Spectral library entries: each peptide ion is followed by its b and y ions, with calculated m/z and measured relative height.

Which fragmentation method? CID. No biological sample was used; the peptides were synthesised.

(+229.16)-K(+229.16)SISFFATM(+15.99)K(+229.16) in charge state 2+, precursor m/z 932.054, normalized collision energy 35
376.276	57	y1
511.326	1	b5^2
523.311	20	y2
584.860	5	b6^2
587.428	100	b1
620.379	9	b7^2
624.359	27	y3
670.903	8	b8^2
674.460	32	b2
695.396	27	y4
787.544	58	b3
842.464	69	y5
874.576	35	b4
989.533	21	y6
1021.645	45	b5
1076.565	37	y7
1168.713	43	b6
1189.649	20	y8
1239.750	64	b7
1276.681	71	y9
1340.798	32	b8
1487.833	19	b9

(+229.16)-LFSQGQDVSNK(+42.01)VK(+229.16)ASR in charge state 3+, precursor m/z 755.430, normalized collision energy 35
262.151	2	y2
333.188	5	y3
343.254	18	b1
345.727	3	y4^2
395.261	2	y5^2
480.314	7	y6^2
490.323	17	b2
537.335	6	y7^2
577.355	9	b3
580.851	8	y8^2
630.385	100	y9^2
687.899	10	y10^2
690.446	12	y4
705.413	17	b4
738.388	12	b11^2
762.435	5	b5
780.439	18	y12^2
789.514	9	y5
844.468	5	y13^2
887.984	33	y14^2
890.493	9	b6
959.620	4	y6
961.518	68	y15^2
966.551	13	b13^2
1002.070	5	b14^2
1005.520	77	b7
1045.586	26	b15^2
1073.663	5	y7
1104.589	11	b8
1160.695	12	y8
1191.621	3	b9
1259.763	5	y9
1305.664	4	b10
1374.790	2	y10
1475.769	1	b11
1559.870	1	y12

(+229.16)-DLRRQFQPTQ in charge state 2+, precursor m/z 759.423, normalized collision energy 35
248.124	2	y2
345.197	14	b1
458.281	3	b2
473.235	1	y4
523.309	4	b6^2
530.786	2	y8^2
587.328	100	y9^2
614.382	3	b3
620.304	1	y5
635.865	7	b8^2
686.388	24	b9^2
748.362	2	y6
904.464	2	y7
1060.565	4	y8
1173.649	10	y9

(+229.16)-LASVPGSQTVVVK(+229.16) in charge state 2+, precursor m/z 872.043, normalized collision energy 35
343.254	8	b1
376.276	10	y1
414.291	12	b2
475.344	11	y2
501.323	34	b3
572.350	15	y9^2
574.413	12	y3
600.392	48	b4
673.481	3	y4
754.466	1	b6
774.529	5	y5
841.498	2	b7
902.587	2	y6
969.557	2	b8
989.619	2	y7
1046.641	3	y8
1070.604	2	b9
1143.693	100	y9
1169.673	7	b10
1242.762	6	y10
1268.741	7	b11
1329.794	8	y11
1367.810	8	b12
1400.831	8	y12

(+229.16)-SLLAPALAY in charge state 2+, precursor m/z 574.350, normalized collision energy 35
182.081	18	y1
253.118	36	y2
534.292	82	y5
543.370	18	b3
605.329	9	y6
614.407	100	b4
782.497	36	b6
895.581	91	b7
966.619	18	b8

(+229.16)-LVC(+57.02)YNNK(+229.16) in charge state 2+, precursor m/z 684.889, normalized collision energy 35
343.254	72	b1
376.276	42	y1
442.323	46	b2
464.231	1	y5^2
490.319	16	y2
513.766	3	y6^2
602.353	32	b3
604.362	32	y3
765.417	15	b4
767.425	45	y4
879.460	13	b5
927.456	79	y5
993.503	26	b6
1026.524	100	y6

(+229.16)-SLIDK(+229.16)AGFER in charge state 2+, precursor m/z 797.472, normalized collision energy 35
304.162	1	y2
317.202	7	b1
430.286	9	b2
451.230	4	y3
468.777	54	y6^2
508.251	7	y4
526.290	1	y7^2
543.370	7	b3
543.850	6	b6^2
572.361	2	b7^2
579.289	7	y5
582.832	6	y8^2
639.374	4	y9^2
645.895	7	b8^2
658.397	98	b4
710.416	18	b9^2
936.546	100	y6
1015.655	6	b5
1051.573	10	y7
1086.692	4	b6
1143.714	3	b7
1164.657	6	y8
1277.741	6	y9
1290.782	3	b8
1419.825	26	b9